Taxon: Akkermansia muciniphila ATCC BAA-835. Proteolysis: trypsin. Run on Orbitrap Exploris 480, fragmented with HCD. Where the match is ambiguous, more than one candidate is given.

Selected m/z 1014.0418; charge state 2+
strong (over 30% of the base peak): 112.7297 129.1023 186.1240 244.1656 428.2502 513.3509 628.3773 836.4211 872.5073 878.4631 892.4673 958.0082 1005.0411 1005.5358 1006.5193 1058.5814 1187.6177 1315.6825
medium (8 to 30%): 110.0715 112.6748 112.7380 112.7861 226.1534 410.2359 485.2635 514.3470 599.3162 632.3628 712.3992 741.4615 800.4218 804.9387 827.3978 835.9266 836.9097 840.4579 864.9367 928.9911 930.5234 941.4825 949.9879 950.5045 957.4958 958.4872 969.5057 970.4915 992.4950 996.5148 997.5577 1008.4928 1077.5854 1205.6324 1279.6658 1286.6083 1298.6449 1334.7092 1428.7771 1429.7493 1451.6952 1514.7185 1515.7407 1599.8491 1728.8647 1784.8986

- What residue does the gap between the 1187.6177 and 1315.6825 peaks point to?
  Here the gap is 128.0648, a match for glutamine (Q) with its residue mass of 128.0586.

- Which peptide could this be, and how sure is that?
  IGKEGNLQEWMIDRIPK - 99%

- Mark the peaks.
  {"y1-H2O": 129.10, "internal-GK": 186.12, "y2-H2O": 226.15, "y2": 244.17, "b4-H2O": 410.24, "b4": 428.25, "b5": 485.26, "y4": 513.35, "b6": 599.32, "y5": 628.38, "b7": 712.40, "y6": 741.46, "y13++": 800.42, "b14-NH3++": 827.40, "b14++": 835.93, "b14++ isotope": 836.42, "b8": 840.46, "y14++": 864.94, "y7": 872.51, "b15++": 892.47, "y15++": 928.99, "y16++": 957.50, "b9": 969.51, "p-H2O++": 1005.04, "p-NH3++": 1005.54, "y8": 1058.58, "y9": 1187.62, "b11": 1286.61, "y10-NH3": 1298.64, "y10": 1315.68, "y11": 1428.78, "b13": 1514.72, "y13": 1599.85, "y14": 1728.86}